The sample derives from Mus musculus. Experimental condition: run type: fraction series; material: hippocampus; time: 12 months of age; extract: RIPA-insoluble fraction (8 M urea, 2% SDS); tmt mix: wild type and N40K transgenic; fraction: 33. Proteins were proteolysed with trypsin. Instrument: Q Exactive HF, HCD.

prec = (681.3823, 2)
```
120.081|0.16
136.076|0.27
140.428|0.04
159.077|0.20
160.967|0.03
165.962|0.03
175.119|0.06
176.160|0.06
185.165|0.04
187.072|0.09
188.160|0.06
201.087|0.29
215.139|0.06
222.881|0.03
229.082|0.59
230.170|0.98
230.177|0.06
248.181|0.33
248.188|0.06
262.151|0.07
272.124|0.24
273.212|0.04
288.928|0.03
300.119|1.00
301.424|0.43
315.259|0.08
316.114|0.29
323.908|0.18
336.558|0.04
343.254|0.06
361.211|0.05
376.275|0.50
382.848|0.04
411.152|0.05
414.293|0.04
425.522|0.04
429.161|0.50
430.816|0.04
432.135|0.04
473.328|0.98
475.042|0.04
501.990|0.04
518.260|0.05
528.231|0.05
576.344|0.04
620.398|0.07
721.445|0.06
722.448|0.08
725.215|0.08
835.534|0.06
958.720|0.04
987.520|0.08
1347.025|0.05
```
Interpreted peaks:
* 376.28 = y1
* 473.33 = y2
* 620.40 = y3
* 721.45 = y4
* 229.08 = b2
* 300.12 = b3
* 429.16 = b4
* 528.23 = b5
* 411.15 = b4-H2O
* 201.09 = a2
* 272.12 = a3
* 159.08 = internal-DA-CO
* 187.07 = internal-DA
* 215.14 = internal-IT
* 316.11 = internal-DAE
* 120.08 = imm(F)
* 230.17 = tag ion
Best hit: (+42.01)-ADAEVITFPK(+229.16)
Est. probability: 0.99
Mods: acetylation on the N-terminus and a TMT 6/10/11-plex tag on K10
Calculated mass: 1360.7441 Da
Explained intensity: 68%
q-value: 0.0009
Protein match: H/ACA ribonucleoprotein complex subunit DKC1 (Dkc1, Q9ESX5)
Protein's organism: Mus musculus
Neutral mass: 1360.750 Da
Residues the ladder does not order: A1-D2